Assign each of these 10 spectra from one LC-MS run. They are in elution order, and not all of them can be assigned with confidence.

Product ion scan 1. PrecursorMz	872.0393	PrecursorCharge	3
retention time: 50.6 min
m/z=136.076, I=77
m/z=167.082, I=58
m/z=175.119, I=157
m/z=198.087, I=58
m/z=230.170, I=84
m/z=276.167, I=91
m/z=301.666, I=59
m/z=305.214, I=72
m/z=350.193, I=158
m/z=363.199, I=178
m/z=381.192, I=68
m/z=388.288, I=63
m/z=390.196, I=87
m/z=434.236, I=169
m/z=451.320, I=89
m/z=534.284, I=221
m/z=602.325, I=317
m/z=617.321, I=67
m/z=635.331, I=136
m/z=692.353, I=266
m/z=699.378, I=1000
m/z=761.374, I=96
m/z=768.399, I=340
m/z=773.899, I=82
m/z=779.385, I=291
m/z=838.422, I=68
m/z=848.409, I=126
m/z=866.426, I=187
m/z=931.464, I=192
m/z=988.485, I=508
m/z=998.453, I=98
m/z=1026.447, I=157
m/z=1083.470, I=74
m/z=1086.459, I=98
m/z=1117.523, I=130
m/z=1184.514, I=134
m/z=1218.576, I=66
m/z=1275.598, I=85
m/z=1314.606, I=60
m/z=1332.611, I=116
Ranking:
1. (+304.21)-GGDTGSSC(+57.02)GTGGTEGYS(+79.97)PPAASTR 0.99
Chemical formula: C95[13C]7H162N29[15N]2O45PS
Mass error: -0.5 ppm
Backbone bonds with an ion: 14 of 23
Source protein: VCP nuclear cofactor family member 1 (Vcf1, A0A0G2KAE7)
Protein positions: 5-28
Order not fixed by the main ion series: G1-D3, S7-C8, G11-E14, G15-S17, P19-A20
Assignments: y7 = 699.38, y10-H3PO4 = 988.49, y8-H3PO4 = 768.40, y6 = 602.33, b6 = 779.39, b5 = 692.35, b3 = 534.28, y9-H3PO4 = 931.46, y3 = 363.20, y4 = 434.24, y7^2+ = 350.19, b8 = 1026.45, y1 = 175.12, b4 = 635.33, b10 = 1184.51, y11-H3PO4 = 1117.52, b7-H2O = 848.41, y14-H3PO4 = 1332.61, y10 = 1086.46, a8 = 998.45, b6-H2O = 761.37, y2 = 276.17, y13-H3PO4 = 1275.60, imm Y = 136.08, b9 = 1083.47, whole tag = 305.21, b4-H2O = 617.32, y12-H3PO4 = 1218.58, y6^2+ = 301.67

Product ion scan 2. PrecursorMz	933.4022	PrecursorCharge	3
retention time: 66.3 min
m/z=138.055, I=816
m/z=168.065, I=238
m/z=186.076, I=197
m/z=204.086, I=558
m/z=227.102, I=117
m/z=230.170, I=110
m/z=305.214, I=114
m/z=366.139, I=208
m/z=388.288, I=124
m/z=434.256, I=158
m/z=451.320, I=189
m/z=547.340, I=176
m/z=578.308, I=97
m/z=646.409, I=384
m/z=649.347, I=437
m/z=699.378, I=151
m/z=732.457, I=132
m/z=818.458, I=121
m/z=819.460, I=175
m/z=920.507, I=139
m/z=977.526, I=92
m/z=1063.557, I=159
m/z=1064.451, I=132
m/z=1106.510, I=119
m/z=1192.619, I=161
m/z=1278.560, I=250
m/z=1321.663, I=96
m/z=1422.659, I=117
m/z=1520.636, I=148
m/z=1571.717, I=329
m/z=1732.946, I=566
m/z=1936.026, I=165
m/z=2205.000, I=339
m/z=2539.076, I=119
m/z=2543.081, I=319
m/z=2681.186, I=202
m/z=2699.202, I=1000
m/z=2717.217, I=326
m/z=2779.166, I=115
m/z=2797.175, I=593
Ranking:
1. (+304.21)-GRSSES(+79.97)SC(+57.02)GLDGDYEDAELNPR 0.20
2. (+304.21)-GRSSESS(+79.97)C(+57.02)GLDGDYEDAELNPR 0.15
3. (+304.21)-GRSS(+79.97)ESSC(+57.02)GLDGDYEDAELNPR 0.10
4. (+304.21)-GRS(+79.97)SESSC(+57.02)GLDGDYEDAELNPR 0.10
Assignments, assuming the first: y11 = 1278.56, y6 = 699.38, b11 = 1520.64, y9 = 1106.51, b11-H3PO4 = 1422.66, whole tag = 305.21

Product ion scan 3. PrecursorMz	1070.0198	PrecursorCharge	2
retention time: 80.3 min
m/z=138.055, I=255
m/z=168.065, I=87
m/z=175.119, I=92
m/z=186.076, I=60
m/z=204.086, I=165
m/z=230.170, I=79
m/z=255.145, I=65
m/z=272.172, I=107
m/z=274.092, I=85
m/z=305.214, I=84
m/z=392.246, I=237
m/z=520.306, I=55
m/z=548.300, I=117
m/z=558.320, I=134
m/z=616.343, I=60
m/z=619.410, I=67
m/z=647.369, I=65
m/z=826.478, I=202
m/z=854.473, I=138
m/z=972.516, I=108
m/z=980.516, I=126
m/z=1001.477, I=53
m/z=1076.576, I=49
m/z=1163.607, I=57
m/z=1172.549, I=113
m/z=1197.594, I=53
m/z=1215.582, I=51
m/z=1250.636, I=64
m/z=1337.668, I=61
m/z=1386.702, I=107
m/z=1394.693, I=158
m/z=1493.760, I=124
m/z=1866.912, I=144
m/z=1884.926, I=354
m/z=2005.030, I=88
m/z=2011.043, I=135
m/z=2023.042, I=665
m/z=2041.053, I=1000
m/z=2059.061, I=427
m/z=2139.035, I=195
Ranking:
1. (+304.21)-SSS(+79.97)VGSSSSYPISSAVPR 0.70
2. (+304.21)-SS(+79.97)SVGSSSSYPISSAVPR 0.25
Source protein: Plectin (Plec, P30427)
Protein positions: 4387-4404
Assignments, assuming the first: b1 = 392.25, y8 = 826.48, parent = 2139.04, y14 = 1394.69, y15 = 1493.76, b3-H3PO4 = 548.30, y9-NH3 = 972.52, y2 = 272.17, y1 = 175.12, whole tag = 305.21, b4-H3PO4 = 647.37, y2-NH3 = 255.15, y12 = 1250.64, y13 = 1337.67, y6 = 616.34, y11 = 1163.61, b10-H3PO4 = 1215.58, y10 = 1076.58

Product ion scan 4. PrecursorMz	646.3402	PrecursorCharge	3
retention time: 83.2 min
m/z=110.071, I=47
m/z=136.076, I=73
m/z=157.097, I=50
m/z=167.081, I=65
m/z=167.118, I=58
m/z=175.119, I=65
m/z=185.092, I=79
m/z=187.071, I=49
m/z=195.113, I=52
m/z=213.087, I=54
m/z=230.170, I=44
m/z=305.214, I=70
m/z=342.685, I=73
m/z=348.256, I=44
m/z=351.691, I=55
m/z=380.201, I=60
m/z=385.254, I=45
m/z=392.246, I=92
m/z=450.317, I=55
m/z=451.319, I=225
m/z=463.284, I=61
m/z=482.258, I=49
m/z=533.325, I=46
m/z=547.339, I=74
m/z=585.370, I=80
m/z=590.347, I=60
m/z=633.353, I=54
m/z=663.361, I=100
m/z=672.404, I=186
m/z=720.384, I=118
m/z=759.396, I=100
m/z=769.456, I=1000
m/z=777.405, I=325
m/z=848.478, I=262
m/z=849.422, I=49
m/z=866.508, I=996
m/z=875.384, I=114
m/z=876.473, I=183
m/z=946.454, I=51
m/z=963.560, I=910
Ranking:
1. (+304.21)-SAS(+79.97)TSGVPPPSVTPLR 0.55
2. (+304.21)-SASTS(+79.97)GVPPPSVTPLR 0.25
3. (+304.21)-SAST(+79.97)SGVPPPSVTPLR 0.20
Source protein: Neuronal tyrosine-phosphorylated phosphoinositide-3-kinase adaptor 2 (Nyap2, A0A8I5ZK71)
Protein positions: 650-665
Assignments, assuming the first: y7 = 769.46, y8 = 866.51, y9 = 963.56, b6-H3PO4 = 777.41, y6 = 672.40, b7-H3PO4 = 876.47, b5-H3PO4 = 720.38, b6 = 875.38, b1 = 392.25, y5 = 585.37, internal-PS = 185.09, whole tag = 305.21, internal-PS-H2O = 167.08, y1 = 175.12, b2 = 463.28, internal-PP-CO = 167.12, b4-H3PO4 = 633.35, internal-PP = 195.11, internal-GV = 157.10, internal-PPSVT = 482.26, y3 = 385.25

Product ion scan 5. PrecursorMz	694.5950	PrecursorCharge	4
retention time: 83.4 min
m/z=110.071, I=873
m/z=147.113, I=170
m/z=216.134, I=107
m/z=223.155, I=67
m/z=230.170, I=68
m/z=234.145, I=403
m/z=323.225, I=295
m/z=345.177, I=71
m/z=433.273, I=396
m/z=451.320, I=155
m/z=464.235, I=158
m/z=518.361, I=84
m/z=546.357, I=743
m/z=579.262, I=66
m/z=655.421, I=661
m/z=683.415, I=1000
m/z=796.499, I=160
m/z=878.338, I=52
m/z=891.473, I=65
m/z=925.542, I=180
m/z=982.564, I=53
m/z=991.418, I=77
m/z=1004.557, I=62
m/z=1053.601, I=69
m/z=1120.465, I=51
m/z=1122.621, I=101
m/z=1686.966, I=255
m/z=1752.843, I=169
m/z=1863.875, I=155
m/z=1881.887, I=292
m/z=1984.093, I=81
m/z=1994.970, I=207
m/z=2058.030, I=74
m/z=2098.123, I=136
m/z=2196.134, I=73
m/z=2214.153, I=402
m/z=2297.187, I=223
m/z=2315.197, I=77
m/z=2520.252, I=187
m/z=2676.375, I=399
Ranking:
1. (+304.21)-QLHIEGASLELSDDDTES(+79.97)K(+304.21) 0.40
2. (+304.21)-QLHIEGAS(+79.97)LELSDDDTESK(+304.21) 0.20
3. (+304.21)-QLHIEGASLELS(+79.97)DDDTESK(+304.21) 0.20
4. (+304.21)-QLHIEGASLELSDDDT(+79.97)ESK(+304.21) 0.10
Assignments, assuming the first: b3 = 683.42, imm H = 110.07, b2 = 546.36, a3 = 655.42, b1 = 433.27, y15-H3PO4 = 1881.89, y16-H3PO4 = 1994.97, b5 = 925.54, y14-H3PO4 = 1752.84, b4 = 796.50, y1 = 451.32, b8-H2O = 1122.62, a2 = 518.36, b7 = 1053.60, b6 = 982.56

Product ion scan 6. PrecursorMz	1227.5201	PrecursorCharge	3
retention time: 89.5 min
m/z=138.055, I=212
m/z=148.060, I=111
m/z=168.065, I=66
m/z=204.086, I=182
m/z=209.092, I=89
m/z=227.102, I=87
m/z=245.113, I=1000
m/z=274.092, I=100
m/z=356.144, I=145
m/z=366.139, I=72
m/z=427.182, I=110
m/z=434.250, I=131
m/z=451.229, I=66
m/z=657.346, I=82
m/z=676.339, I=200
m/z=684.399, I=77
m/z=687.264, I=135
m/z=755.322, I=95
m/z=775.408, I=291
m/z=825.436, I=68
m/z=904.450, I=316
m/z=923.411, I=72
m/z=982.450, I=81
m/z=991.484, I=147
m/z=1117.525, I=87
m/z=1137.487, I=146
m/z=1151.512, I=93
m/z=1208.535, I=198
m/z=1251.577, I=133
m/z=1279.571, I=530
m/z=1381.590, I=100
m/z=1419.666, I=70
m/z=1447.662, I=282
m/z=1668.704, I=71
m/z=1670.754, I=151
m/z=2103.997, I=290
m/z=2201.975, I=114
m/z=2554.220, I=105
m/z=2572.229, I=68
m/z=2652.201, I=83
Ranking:
1. (+304.21)-GGPC(+57.02)VESC(+57.02)GAPAPGS(+79.97)PPRT(+79.97)PPQQPEEAMEPE 0.90
Chemical formula: C141[13C]7H233N39[15N]2O58P2S3
Mass error: +0.8 ppm
Backbone bonds with an ion: 11 of 30
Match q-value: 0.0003
Source protein: Calcium/calmodulin-dependent protein kinase kinase 2 (Camkk2, O88831)
Protein positions: 557-587
Order not fixed by the main ion series: G1-C4, P11-A12, P13-T19, P20-E29
Assignments: y2 = 245.11, b10 = 1279.57, b6 = 904.45, b5 = 775.41, b12 = 1447.66, b4 = 676.34, b9 = 1208.54, b15-H3PO4 = 1670.75, b7 = 991.48, y3-H2O = 356.14, y6-H2O = 687.26, a10 = 1251.58, b19-H3PO4 = 2201.98, y1 = 148.06, internal-PEEA = 427.18, y12 = 1381.59, b8 = 1151.51, y2-H2O = 227.10, b23-H3PO4 = 2652.20, a12 = 1419.67, internal-PPQQ = 451.23

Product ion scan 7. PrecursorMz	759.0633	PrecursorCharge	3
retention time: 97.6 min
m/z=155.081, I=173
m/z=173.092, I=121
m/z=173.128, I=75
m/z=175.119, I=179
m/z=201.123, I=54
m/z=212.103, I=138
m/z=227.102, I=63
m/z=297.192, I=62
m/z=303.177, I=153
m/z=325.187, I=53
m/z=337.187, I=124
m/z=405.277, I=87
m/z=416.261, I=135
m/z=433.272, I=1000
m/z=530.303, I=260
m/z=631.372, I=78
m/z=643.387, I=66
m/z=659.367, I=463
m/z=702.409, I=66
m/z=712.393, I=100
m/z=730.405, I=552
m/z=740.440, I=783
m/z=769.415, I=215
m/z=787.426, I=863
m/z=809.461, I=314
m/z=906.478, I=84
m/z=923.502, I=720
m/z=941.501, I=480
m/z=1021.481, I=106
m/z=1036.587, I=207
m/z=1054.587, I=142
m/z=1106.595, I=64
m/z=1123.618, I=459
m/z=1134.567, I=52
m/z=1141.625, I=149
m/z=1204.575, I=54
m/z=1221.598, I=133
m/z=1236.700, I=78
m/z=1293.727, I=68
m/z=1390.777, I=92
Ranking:
1. (+304.21)-QPEAGPGLSLNS(+79.97)PINIQR 0.99
Chemical formula: C89[13C]7H161N26[15N]2O33P
Mass error: -0.6 ppm
Backbone bonds with an ion: 14 of 17
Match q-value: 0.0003
Source protein: FERM and PDZ domain-containing protein 4 (Frmpd3, A0A8I5ZZJ0)
Protein positions: 1336-1353
Order not fixed by the main ion series: P2-E3, P6-G7, N11-S12
Assignments: b1 = 433.27, b5 = 787.43, y6 = 740.44, b4 = 730.41, b7 = 941.50, b3 = 659.37, y7-H3PO4 = 809.46, y4 = 530.30, b5-H2O = 769.42, y1 = 175.12, internal-GP = 155.08, y2 = 303.18, b9 = 1141.63, b8 = 1054.59, internal-GPG = 212.10, y3 = 416.26, y10 = 1221.60, y8 = 1021.48, b4-H2O = 712.39, y13-H3PO4 = 1390.78, a1 = 405.28, b10-H2O = 1236.70, a3 = 631.37, internal-LS-CO = 173.13, y12-H3PO4 = 1293.73, y5 = 643.39, a4 = 702.41, internal-PE = 227.10, y10-NH3 = 1204.58, internal-LS = 201.12, internal-PIN = 325.19, y9 = 1134.57

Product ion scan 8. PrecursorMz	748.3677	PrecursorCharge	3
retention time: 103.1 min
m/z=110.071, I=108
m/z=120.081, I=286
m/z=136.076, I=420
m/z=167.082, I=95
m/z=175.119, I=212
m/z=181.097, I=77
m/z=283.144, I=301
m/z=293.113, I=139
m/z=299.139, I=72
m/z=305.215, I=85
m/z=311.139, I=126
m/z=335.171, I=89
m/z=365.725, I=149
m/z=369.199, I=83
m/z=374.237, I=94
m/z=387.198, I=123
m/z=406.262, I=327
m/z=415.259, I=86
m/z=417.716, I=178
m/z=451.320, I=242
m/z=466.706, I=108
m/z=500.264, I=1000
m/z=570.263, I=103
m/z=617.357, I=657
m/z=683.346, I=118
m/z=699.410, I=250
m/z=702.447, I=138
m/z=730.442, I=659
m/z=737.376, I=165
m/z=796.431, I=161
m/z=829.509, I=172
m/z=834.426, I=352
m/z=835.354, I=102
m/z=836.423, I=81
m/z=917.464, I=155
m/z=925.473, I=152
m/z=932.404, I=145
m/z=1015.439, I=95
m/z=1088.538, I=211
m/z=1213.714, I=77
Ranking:
1. (+304.21)-TPNIVTTVT(+79.97)PPGT(+79.97)PPMR 0.75
2. (+304.21)-TPNIVTT(+79.97)VTPPGT(+79.97)PPMR 0.10
3. (+304.21)-TPNIVT(+79.97)TVTPPGT(+79.97)PPMR 0.10
Source protein: Kinase suppressor of ras 2 (Ksr2, M0RBD3)
Protein positions: 264-280
Assignments, assuming the first: y4 = 500.26, b4 = 730.44, b3 = 617.36, y8-H3PO4 = 834.43, b1 = 406.26, y1 = 175.12, y8-H3PO4^2+ = 417.72, b5 = 829.51, y7-H3PO4 = 737.38, y8 = 932.40, a4 = 702.45, y8^2+ = 466.71, y7 = 835.35, y9-H3PO4 = 1015.44, whole tag = 305.22, b9-H3PO4 = 1213.71

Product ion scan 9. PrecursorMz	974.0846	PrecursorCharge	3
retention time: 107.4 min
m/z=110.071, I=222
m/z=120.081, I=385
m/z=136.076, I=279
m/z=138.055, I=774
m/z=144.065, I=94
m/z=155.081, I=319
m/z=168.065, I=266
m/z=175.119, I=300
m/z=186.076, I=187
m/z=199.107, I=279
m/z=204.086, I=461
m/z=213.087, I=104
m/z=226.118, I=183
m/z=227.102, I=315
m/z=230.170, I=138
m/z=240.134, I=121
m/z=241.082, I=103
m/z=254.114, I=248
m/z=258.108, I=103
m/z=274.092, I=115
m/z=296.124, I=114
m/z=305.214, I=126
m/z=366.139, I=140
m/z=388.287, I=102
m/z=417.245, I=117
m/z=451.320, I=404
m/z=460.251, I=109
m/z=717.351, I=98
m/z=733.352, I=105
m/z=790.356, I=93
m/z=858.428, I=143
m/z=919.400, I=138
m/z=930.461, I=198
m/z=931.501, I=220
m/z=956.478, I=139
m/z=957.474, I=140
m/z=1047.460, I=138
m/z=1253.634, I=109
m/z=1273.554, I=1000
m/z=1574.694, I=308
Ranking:
1. (+42.01)-TQPEPESLS(+79.97)PGTPGFPEQEEEDELR 0.50
2. (+42.01)-TQPEPESLSPGT(+79.97)PGFPEQEEEDELR 0.25
3. (+42.01)-TQPEPES(+79.97)LSPGTPGFPEQEEEDELR 0.10
Source protein: Anion exchange protein (Slc4a2, A0A8I6AM83)
Protein positions: 2-26
Assignments, assuming the first: y10 = 1273.55, imm F = 120.08, y13 = 1574.69, y1 = 175.12, b2-H2O = 254.11, y8 = 1047.46, y7 = 919.40, y3 = 417.25, b1 = 144.07, y6 = 790.36

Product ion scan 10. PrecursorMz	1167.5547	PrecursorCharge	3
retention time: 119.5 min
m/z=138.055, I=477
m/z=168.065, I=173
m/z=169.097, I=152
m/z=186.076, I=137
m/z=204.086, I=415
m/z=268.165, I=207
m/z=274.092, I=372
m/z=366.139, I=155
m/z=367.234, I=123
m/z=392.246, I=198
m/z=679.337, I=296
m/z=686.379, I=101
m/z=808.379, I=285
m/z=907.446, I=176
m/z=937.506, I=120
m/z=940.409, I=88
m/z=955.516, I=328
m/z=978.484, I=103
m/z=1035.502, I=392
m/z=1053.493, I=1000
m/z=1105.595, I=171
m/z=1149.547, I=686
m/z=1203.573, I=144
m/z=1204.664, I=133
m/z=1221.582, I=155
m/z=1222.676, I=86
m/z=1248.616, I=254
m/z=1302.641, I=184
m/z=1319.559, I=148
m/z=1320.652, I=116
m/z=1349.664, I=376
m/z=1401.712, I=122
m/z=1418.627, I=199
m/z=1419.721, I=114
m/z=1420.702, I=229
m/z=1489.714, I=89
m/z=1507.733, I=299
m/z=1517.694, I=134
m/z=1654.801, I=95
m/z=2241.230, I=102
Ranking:
1. (+304.21)-SPSQS(+79.97)S(+79.97)LPAVVVETFSATVNGAVEGSTTTGR 0.40
2. (+304.21)-SPS(+79.97)QSS(+79.97)LPAVVVETFSATVNGAVEGSTTTGR 0.35
3. (+304.21)-SPS(+79.97)QS(+79.97)SLPAVVVETFSATVNGAVEGSTTTGR 0.20
Source protein: Myc box-dependent-interacting protein 1 (Bin1, A0A8I5Y9B3)
Protein positions: 332-362
Assignments, assuming the first: b7-H3PO4 = 1053.49, y12 = 1149.55, y11 = 1035.50, y14 = 1349.66, y16 = 1507.73, y7 = 679.34, y8 = 808.38, y13 = 1248.62, y15 = 1420.70, internal-PAV = 268.17, b10 = 1418.63, b1 = 392.25, y9 = 907.45, b9-H3PO4 = 1221.58, internal-PA = 169.10, b9 = 1319.56, b11 = 1517.69, internal-PAVV = 367.23, b10-H3PO4 = 1320.65, b11-H3PO4 = 1419.72, y10 = 978.48, b4-H2O = 686.38, y17 = 1654.80, y16-H2O = 1489.71, b6-H3PO4 = 940.41

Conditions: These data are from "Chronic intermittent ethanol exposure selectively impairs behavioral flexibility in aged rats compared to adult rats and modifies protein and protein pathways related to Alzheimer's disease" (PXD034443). The sample is from Rattus norvegicus. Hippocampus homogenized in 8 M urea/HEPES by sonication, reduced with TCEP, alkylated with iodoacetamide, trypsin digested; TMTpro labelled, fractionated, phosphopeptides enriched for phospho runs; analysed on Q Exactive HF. Experimental condition: material: hippocampus; time: young adult (8 weeks old at start); extract: phosphopeptide enrichment; tmt mix: ethanol gavage and water gavage rats; fraction: 3. The proteins were cleaved with trypsin. Instrument for these spectra: Q Exactive HF.